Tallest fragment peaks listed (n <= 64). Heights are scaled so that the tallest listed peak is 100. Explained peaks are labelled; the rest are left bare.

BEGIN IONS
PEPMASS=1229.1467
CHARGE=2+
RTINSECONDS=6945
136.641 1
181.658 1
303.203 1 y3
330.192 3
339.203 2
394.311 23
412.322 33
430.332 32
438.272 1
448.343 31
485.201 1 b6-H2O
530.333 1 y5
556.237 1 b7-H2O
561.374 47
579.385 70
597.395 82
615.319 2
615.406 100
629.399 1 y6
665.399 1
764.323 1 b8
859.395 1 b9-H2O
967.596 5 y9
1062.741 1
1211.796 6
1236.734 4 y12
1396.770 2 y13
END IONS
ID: TAGSGEAW(+3.99)LAIC(+57.02)PATPQLVQVGVK
Assignment confidence: toss-up

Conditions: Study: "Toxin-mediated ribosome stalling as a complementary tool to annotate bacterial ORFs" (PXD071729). The specimen is from Mycobacterium tuberculosis H37Rv. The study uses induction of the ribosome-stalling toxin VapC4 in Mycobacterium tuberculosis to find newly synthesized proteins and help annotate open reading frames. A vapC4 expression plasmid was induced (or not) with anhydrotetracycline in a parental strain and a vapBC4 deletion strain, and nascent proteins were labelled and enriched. The proteins underwent trypsin digestion. Recorded on Orbitrap Eclipse.